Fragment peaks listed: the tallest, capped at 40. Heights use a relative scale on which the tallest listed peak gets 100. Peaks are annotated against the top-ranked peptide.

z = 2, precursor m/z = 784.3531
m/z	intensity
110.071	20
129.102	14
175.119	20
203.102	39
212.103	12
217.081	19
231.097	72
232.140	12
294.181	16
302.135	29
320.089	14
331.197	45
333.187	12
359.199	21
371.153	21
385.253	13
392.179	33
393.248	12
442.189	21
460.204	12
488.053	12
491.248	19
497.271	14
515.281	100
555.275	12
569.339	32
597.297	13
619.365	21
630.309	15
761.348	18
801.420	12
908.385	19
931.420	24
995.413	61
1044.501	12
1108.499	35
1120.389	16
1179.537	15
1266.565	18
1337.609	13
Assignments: {"331.197": "y3", "515.281": "y5", "630.309": "y6", "761.348": "y7", "908.385": "y8", "995.413": "y9", "1108.499": "y10", "1179.537": "y11", "1266.565": "y12", "1337.609": "y13", "231.097": "b2", "302.135": "b3", "460.204": "b5", "129.102": "y1-H2O", "497.271": "y5-H2O", "931.420": "y9-CH4SO", "1044.501": "y10-CH4SO", "371.153": "b4-H2O", "442.189": "b5-H2O", "555.275": "b6-H2O", "203.102": "a2"}
Suggested sequence: TEASALSM[Oxidation]MDPSPSK 0.95
Calculated monoisotopic mass: 1566.6906 Da; Organism: Homo sapiens; Order not shown by the fragments: T1-E2, P11-S12, P13-K15

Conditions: Biological source: Homo sapiens. Peptides were fragmented with HCD.